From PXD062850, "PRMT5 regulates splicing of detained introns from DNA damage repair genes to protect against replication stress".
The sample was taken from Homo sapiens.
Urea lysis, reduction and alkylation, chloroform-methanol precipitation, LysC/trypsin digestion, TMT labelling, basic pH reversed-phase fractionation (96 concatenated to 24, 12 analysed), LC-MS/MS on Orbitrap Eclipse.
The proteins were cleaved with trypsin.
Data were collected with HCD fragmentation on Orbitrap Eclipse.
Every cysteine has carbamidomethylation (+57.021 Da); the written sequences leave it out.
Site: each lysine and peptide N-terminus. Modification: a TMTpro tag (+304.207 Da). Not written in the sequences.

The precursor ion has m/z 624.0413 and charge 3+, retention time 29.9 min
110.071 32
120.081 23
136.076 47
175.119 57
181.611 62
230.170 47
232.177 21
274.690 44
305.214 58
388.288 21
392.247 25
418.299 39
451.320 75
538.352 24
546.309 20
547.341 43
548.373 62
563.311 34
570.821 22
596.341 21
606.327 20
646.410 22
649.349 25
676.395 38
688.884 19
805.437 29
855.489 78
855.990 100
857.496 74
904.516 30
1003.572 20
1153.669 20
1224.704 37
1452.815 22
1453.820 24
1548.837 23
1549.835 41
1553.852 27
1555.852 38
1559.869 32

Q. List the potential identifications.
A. IEVASSVKLCR (confidence 0.99)

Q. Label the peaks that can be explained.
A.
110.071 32 unassigned
120.081 23 unassigned
136.076 47 unassigned
175.119 57 y1
181.611 62 unassigned
230.170 47 unassigned
232.177 21 unassigned
274.690 44 unassigned
305.214 58 cleaved tag
388.288 21 unassigned
392.247 25 unassigned
418.299 39 b1
451.320 75 unassigned
538.352 24 unassigned
546.309 20 unassigned
547.341 43 b2
548.373 62 unassigned
563.311 34 unassigned
570.821 22 unassigned
596.341 21 unassigned
606.327 20 unassigned
646.410 22 b3
649.349 25 unassigned
676.395 38 unassigned
688.884 19 unassigned
805.437 29 unassigned
855.489 78 unassigned
855.990 100 unassigned
857.496 74 unassigned
904.516 30 unassigned
1003.572 20 unassigned
1153.669 20 y7
1224.704 37 y8
1452.815 22 y10
1453.820 24 y10 M+1
1548.837 23 unassigned
1549.835 41 unassigned
1553.852 27 unassigned
1555.852 38 unassigned
1559.869 32 unassigned

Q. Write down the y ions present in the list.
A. y1, y7, y8 and y10.

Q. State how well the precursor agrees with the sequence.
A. The calculated m/z is 624.0407, so the error is +0.9 ppm.